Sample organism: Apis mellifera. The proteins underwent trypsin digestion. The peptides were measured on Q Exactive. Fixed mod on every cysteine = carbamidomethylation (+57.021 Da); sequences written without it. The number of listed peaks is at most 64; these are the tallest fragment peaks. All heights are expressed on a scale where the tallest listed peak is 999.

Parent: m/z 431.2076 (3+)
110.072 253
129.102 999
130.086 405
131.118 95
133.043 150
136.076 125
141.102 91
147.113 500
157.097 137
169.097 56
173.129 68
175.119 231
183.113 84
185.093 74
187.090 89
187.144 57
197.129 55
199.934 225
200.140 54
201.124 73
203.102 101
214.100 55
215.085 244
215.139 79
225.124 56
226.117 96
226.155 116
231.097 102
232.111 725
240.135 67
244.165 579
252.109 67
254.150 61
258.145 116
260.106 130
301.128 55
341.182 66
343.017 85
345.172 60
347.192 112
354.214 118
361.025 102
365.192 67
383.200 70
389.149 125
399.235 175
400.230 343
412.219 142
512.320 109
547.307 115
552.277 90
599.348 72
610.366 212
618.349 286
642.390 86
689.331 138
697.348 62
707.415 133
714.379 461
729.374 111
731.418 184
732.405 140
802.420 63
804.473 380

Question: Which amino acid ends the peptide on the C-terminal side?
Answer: Residue: lysine (K).

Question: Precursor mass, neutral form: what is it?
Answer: A neutral mass of 1290.601 Da follows from (m/z − 1.00728) × 3.

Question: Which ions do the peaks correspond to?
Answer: y1-H2O (129.102); a2 (232.111); y1 (147.113); y1-NH3 (130.086); Imm-H (110.072); a1 (133.043); y5 (689.331); b2 (260.106); Imm-Y (136.076); y2-NH3 (258.145); y4 (552.277); int(IHN) (365.192); y6 (802.420); y5++ (345.172)

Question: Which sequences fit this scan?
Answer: CVTEIHNYQK
Confidence: very strong, 99%
Next best: none close

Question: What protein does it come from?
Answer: NADH dehydrogenase [ubiquinone] 1 beta subcomplex subunit 7 (LOC724827, A0A7M7G7M5), residues 78 to 87.